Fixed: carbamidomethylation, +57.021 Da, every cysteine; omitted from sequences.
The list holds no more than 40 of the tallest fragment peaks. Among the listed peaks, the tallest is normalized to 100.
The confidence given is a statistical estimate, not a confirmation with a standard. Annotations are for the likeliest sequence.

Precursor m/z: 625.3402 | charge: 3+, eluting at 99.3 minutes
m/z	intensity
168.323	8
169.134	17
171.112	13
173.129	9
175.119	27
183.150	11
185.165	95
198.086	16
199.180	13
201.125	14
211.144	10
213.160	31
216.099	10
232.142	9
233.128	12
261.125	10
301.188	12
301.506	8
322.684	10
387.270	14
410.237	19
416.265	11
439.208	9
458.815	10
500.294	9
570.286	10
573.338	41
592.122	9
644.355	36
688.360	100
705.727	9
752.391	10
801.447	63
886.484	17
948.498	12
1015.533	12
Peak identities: y1 (175.119); y3 (387.270); y5 (573.338); y6 (688.360); y7 (801.447); y8 (948.498); b2 (213.160); b4-H2O (410.237); a2 (185.165); int. IG (171.112); int. SI-CO (173.129); int. QS-H2O (198.086); int. SI (201.125); int. QS (216.099); int. M(ox)L (261.125)
Top hit: LVQSIIGNTM(ox)LN(deam)GEVIR (0.90)
Formula: C80H140N22O27S; Theoretical neutral mass: 1872.9979 Da; Mass error: +0.5 ppm; Intensity explained: 65%; Cleavages seen: 7 of 16; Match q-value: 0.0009; Species: Cupriavidus metallidurans; Neutral mass: 1872.999 Da; Stretches of unproven order: L1-V2, Q3-T9, G13-E14, V15-I16

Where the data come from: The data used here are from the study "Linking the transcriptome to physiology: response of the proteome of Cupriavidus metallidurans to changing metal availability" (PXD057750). The analysed material came from Cupriavidus metallidurans CH34. Conditions of this sample: medium: Tris-buffered mineral salt medium with sodium gluconate. Digest: trypsin. Fragmentation: HCD; instrument: Orbitrap Exploris 480.